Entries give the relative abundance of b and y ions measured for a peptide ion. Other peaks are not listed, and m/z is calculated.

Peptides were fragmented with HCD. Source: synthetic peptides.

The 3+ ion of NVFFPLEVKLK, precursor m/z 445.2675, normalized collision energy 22
147.113	10	y1
214.119	280	b2
244.184	20	y4 2+
361.187	40	b3
388.292	10	y3
413.773	999	y7 2+
487.308	350	y8 2+
508.255	30	b4
560.842	739	y9 2+
605.308	10	b5
610.376	40	y10 2+
616.403	100	y5
729.487	40	y6
826.540	400	y7

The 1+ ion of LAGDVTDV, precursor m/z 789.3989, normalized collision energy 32
118.086	20	y1
185.128	370	b2
233.113	80	y2
242.150	120	b3
334.161	190	y3
357.177	999	b4
433.229	40	y4
456.245	200	b5
557.293	60	b6
672.320	100	b7

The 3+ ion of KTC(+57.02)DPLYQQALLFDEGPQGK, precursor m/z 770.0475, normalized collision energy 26
147.113	40	y1
204.134	200	y2
429.246	160	y4
439.206	50	y8 2+
439.707	60	b7 2+
486.267	260	y5
495.748	60	y9 2+
503.737	100	b8 2+
505.208	110	b4
552.290	40	y10 2+
567.766	260	b9 2+
603.285	639	b10 2+
615.310	180	y6
659.827	320	b11 2+
715.344	290	b6
715.867	20	y13 2+
716.369	280	b12 2+
730.337	420	y7
789.903	60	b13 2+
877.405	999	y8
878.408	699	b7
902.467	10	y16 2+
940.448	10	b16 2+
990.489	659	y9
1006.466	140	b8
1103.573	320	y10
1134.525	50	b9
1174.610	180	y11
1205.562	180	b10
1302.669	60	y12
1318.646	110	b11
1431.730	30	b12

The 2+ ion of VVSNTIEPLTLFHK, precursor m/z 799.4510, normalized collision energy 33
147.113	160	y1
199.144	370	b2
284.172	320	y2
286.176	100	b3
400.219	30	b4
428.258	80	y7 2+
431.240	230	y3
501.267	110	b5
544.324	140	y4
614.351	30	b6
645.372	140	y5
700.383	60	y12 2+
743.393	30	b7
855.509	999	y7
984.551	529	y8
1097.635	320	y9
1399.758	210	y12

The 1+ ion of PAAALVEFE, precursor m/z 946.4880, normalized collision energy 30
148.060	30	y1
169.097	110	b2
240.134	470	b3
295.129	80	y2
311.171	989	b4
424.255	999	b5
523.324	330	b6
636.324	10	y5
652.366	200	b7
799.435	50	b8

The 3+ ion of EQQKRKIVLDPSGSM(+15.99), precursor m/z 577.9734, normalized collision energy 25
166.053	739	y1
253.085	320	y2
258.108	10	b2
310.107	160	y3
397.139	20	y4
456.275	20	b7 2+
494.192	150	y5
505.809	40	b8 2+
562.351	80	b9 2+
609.218	20	y6
619.864	509	b10 2+
668.391	40	b11 2+
711.907	390	b12 2+
737.906	10	y13 2+
740.418	659	b13 2+
783.934	999	b14 2+
1238.722	10	b10

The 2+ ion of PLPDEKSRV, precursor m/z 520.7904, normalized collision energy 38
118.086	20	y1
211.144	130	b2
274.187	30	y2
361.219	80	y3
367.196	80	y6 2+
415.722	430	y7 2+
472.264	30	y8 2+
489.314	150	y4
618.357	410	y5
733.384	320	y6
830.437	999	y7
943.521	60	y8

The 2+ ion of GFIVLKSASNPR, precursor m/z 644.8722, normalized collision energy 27
175.119	340	y1
205.097	140	b2
272.172	110	y2
318.181	739	b3
380.209	110	y7 2+
386.215	90	y3
417.250	599	b4
436.751	150	y8 2+
473.247	100	y4
486.285	290	y9 2+
530.334	180	b5
542.827	220	y10 2+
544.284	210	y5
631.316	999	y6
745.461	60	b7
759.411	799	y7
816.498	60	b8
872.495	629	y8
971.563	310	y9
1017.573	130	b10